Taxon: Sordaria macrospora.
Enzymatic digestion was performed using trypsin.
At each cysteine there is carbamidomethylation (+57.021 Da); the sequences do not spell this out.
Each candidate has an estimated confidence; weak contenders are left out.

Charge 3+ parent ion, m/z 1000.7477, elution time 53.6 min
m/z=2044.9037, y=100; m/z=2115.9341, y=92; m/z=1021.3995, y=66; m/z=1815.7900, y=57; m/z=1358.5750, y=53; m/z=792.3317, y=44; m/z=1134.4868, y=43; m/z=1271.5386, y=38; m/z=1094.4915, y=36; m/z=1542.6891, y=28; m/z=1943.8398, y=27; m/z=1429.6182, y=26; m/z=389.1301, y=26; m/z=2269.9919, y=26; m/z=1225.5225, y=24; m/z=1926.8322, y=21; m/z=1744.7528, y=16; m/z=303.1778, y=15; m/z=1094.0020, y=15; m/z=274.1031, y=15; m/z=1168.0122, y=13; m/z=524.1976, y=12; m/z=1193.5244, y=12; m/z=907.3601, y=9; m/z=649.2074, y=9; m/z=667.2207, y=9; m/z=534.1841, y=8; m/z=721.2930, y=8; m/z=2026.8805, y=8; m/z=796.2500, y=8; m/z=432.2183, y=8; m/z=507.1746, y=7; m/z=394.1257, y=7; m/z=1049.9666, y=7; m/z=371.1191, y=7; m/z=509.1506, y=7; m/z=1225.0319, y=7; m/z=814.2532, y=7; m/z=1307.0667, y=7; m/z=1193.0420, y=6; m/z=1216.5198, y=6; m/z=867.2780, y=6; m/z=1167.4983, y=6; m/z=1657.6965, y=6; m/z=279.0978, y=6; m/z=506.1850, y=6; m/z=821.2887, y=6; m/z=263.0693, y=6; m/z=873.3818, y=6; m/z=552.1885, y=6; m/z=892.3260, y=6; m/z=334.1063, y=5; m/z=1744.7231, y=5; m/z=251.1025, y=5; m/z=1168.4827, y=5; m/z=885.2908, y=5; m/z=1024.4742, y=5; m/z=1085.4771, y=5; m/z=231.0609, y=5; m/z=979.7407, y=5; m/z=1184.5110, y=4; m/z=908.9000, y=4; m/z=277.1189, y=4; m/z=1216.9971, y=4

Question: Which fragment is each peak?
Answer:
y2	303.18
y3	432.22
y5	721.29
y6	792.33
y7	907.36
y8	1021.40
y9	1134.49
y10	1271.54
y11	1358.58
y12	1429.62
y13	1542.69
y14	1657.70
y15	1744.75
y16	1815.79
y17	1943.84
y18	2044.90
y19	2115.93
y20++	1094.00
y21++	1167.50
y22++	1225.03
b3	274.10
b4	389.13
b5	552.19
b6	667.22
b7	814.25
b8	885.29
y17-NH3	1926.83
y18-H2O	2026.88
y19-NH3++	1049.97
y20-NH3++	1085.48
y22-NH3++	1216.52
b4-H2O	371.12
b5-H2O	534.18
b6-H2O	649.21
b7-H2O	796.25
b8-CH4SO	821.29
b8-H2O	867.28
b9-CH4SO	892.33
a5	524.20
internal DD	231.06
internal DY-CO	251.10
internal DM[Oxidation]	263.07
internal DY	279.10
internal DM[Oxidation]A	334.11
internal DDY	394.13
internal DDYD	509.15

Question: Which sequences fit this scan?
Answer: SADDYDM[Oxidation]AATQASDLASHINDACEEQR (0.99)

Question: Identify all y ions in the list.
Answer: y2, y3, y5, y6, y7, y8, y9, y10, y11, y12, y13, y14, y15, y16, y17, y18, y19, y20, y21 and y22.

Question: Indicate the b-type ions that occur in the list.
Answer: b3, b4, b5, b6, b7 and b8.

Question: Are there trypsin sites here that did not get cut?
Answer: Zero.

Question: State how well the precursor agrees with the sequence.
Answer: By calculation the m/z is 1000.7455, which means an error of +2.2 ppm.